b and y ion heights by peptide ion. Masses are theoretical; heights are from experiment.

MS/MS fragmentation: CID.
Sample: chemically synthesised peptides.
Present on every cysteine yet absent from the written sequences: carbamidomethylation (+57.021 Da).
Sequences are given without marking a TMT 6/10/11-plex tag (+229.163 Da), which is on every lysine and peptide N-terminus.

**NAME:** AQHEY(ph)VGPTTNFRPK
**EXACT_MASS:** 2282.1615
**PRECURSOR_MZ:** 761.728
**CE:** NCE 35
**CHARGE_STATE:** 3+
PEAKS
283.666[50] b3++
301.207[370] b1
315.218[50] y3++
348.187[200] b4++
376.276[300] y1
388.753[210] y4++
429.266[679] b2
445.774[210] y5++
469.702[360] b5++
473.328[999] y2
496.298[250] y6++
519.236[120] b6++
546.822[120] y7++
547.747[190] b7++
566.325[430] b3
595.348[719] y8++
596.273[120] b8++
623.859[629] y9++
629.430[160] y3
646.797[80] b9++
673.393[490] y10++
695.367[569] b4
697.321[280] b10++
754.343[20] b11++
776.498[140] y4
794.908[699] y11++
827.877[150] b12++
859.429[130] y12++
890.541[180] y5
905.927[360] b13++
927.959[679] y13++
938.397[210] b5
954.454[100] b14++
991.589[150] y6
1037.465[340] b6
1092.636[50] y7
1094.487[300] b7
1189.689[150] y8
1191.540[40] b8
1246.711[320] y9
1292.587[30] b9
1345.779[70] y10
1507.678[40] b11
1588.809[20] y11
1654.746[20] b12

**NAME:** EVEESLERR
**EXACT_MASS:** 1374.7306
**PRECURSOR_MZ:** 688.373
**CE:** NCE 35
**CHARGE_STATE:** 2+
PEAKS
330.693[38] y5++
331.220[302] y2
359.213[170] b1
458.281[75] b2
459.736[38] y7++
460.263[38] y3
509.270[132] y8++
573.347[38] y4
587.324[377] b3
601.317[283] b8++
660.379[377] y5
716.366[320] b4
789.421[151] y6
803.398[75] b5
916.482[57] b6
918.464[38] y7
1017.532[151] y8
1045.525[622] b7
1201.626[999] b8

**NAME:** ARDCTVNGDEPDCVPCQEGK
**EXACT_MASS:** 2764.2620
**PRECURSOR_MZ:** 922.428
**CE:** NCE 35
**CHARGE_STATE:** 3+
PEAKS
376.276[75] y1
433.297[113] y2
474.245[207] y6++
523.766[38] b7++
552.277[19] b8++
562.340[75] y3
572.335[94] b3
609.790[999] b9++
661.308[19] y9++
674.312[283] b10++
690.398[94] y4
709.834[75] y10++
722.838[57] b11++
732.366[38] b4
780.352[659] b12++
831.869[38] y12++
833.414[75] b5
850.429[113] y5
860.379[434] y13++
909.901[302] b14++
932.482[38] b6
947.482[980] y6
958.427[57] b15++
1038.443[19] b16++
1046.550[75] y7
1097.474[57] y17++
1102.472[38] b17++
1103.547[38] b8
1154.988[19] y18++
1166.993[75] b18++
1206.581[151] y8
1218.573[113] b9
1321.608[19] y9
1347.616[113] b10
1418.661[113] y10
1547.703[94] y11
1559.696[19] b12
1818.795[94] b14

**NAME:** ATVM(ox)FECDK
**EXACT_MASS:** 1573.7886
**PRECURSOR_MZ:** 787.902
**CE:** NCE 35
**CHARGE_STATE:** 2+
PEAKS
301.207[130] b1
376.276[999] y1
402.255[180] b2
491.303[60] y2
501.323[230] b3
537.744[20] y6++
648.359[120] b4
651.333[300] y3
780.376[90] y4
795.427[20] b5
924.470[140] b6
927.444[200] y5
1074.480[190] y6
1084.500[40] b7
1173.548[90] y7
1199.527[779] b8
1274.596[160] y8

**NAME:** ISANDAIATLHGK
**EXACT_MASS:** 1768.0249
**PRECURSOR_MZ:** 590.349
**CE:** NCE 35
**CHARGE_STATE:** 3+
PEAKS
285.682[450] y3++
342.224[70] y4++
343.254[50] b1
376.276[140] y1
392.748[110] y5++
428.266[150] y6++
430.286[10] b2
433.297[959] y2
484.808[40] y7++
501.323[10] b3
520.327[250] y8++
570.356[999] y3
577.840[50] y9++
615.366[10] b4
668.875[430] b11++
670.380[120] y11++
683.440[120] y4
697.385[40] b12++
713.896[40] y12++
730.393[200] b5
784.488[110] y5
801.430[410] b6
855.525[60] y6
914.514[120] b7
985.552[60] b8
1086.599[50] b9
1199.683[120] b10

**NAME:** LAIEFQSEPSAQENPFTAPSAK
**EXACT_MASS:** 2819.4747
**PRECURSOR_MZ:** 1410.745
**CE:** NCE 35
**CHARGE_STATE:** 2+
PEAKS
414.291[70] b2
447.313[40] y2
527.375[120] b3
534.345[30] y3
631.398[919] y4
656.418[330] b4
702.435[290] y5
803.482[400] y6
931.545[410] b6
950.551[50] y7
1018.577[270] b7
1047.604[669] y8
1147.620[999] b8
1161.646[260] y9
1244.672[40] b9
1290.689[130] y10
1331.704[80] b10
1418.748[60] y11
1489.785[80] y12
1530.800[130] b12
1576.817[40] y13
1659.843[210] b13
1673.870[949] y14
1773.886[410] b14
1802.912[90] y15
1870.938[10] b15
1889.944[160] y16